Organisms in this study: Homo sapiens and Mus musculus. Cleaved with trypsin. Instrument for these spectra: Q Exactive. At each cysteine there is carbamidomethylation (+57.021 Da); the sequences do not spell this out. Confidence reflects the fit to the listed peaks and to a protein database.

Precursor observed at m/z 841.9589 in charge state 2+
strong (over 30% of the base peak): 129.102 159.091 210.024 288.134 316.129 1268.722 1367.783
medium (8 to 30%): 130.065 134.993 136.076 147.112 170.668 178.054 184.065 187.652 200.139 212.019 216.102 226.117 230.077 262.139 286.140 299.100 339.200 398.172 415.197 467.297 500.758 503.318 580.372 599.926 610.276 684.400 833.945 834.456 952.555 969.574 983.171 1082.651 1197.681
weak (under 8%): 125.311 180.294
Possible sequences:
- WEVADLQPQLKIDK (near certain, 99%)
Molecular formula: C77H123N19O23
Theoretical neutral mass: 1681.9039 Da
Precursor mass error: -0.4 ppm
Share of listed intensity explained: 59%
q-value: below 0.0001
Precursor neutral mass: 1681.903 Da
Order not fixed by the main ion series: W1-E2, Q7-L10, K11-I12
Fragment annotation:
129.102  y1-18
147.112  y1
159.091  W immonium
226.117  internal-QP
262.139  y2
286.140  internal-VAD
288.134  a2
316.129  b2
339.200  internal-LQP
415.197  b3
467.297  internal-PQLK
503.318  y4
684.400  y12^2
952.555  y8-17
969.574  y8
1082.651  y9
1197.681  y10
1268.722  y11
1367.783  y12